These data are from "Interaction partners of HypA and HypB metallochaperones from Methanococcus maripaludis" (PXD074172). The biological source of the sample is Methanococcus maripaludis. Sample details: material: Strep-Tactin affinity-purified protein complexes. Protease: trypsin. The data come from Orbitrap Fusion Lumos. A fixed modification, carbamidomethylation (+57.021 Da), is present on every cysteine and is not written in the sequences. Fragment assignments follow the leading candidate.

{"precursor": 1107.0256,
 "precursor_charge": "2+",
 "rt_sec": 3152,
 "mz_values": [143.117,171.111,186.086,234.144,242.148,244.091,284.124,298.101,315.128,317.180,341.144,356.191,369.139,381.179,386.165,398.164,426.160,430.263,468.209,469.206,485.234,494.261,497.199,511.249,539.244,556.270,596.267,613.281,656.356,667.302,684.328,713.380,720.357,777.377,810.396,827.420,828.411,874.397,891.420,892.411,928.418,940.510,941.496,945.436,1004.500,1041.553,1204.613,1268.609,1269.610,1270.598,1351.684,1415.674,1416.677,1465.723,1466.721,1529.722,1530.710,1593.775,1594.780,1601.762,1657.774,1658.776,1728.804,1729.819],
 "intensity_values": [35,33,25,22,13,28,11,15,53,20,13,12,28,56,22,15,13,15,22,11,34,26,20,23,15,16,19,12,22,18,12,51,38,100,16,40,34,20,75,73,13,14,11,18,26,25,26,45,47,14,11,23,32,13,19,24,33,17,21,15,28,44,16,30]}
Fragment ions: 143.117: a(2); 171.111: b(2); 186.086: int AN; 234.144: y(2); 242.148: b(3); 244.091: int NE; 284.124: int GPE; 315.128: int ANE; 317.180: y(3)-CH4SO; 356.191: b(4); 381.179: y(3); 386.165: int ANEA; 398.164: int NGPE; 430.263: y(4)-CH4SO; 468.209: b(5)-NH3; 485.234: b(5); 494.261: y(4); 539.244: b(6)-NH3; 556.270: b(6); 596.267: b(7)-NH3; 656.356: y(6)-CH4SO; 667.302: b(8)-NH3; 684.328: b(8); 713.380: y(7)-CH4SO; 720.357: y(6); 777.377: y(7); 827.420: y(8)-CH4SO; 874.397: y(8)-NH3; 891.420: y(8); 928.418: b(10)-NH3; 940.510: y(9)-CH4SO; 945.436: b(10); 1004.500: y(9); 1041.553: y(10)-CH4SO; 1204.613: y(11)-CH4SO; 1268.609: y(11); 1269.610: y(11) isotope; 1351.684: y(12)-CH4SO; 1415.674: y(12); 1416.677: y(12) isotope; 1465.723: y(13)-CH4SO; 1466.721: y(13)-CH4SO isotope; 1529.722: y(13); 1593.775: y(15)-CH4SO; 1594.780: y(15)-CH4SO isotope; 1657.774: y(15); 1658.776: y(15) isotope; 1728.804: y(16); 1729.819: y(16) isotope
Best hit: AVANEAGANFYTINGPELM[Oxidation]SK
Confidence: 0.50
Other possibilities: AVANEAGANFYTINGPEIM[Oxidation]SK (0.50)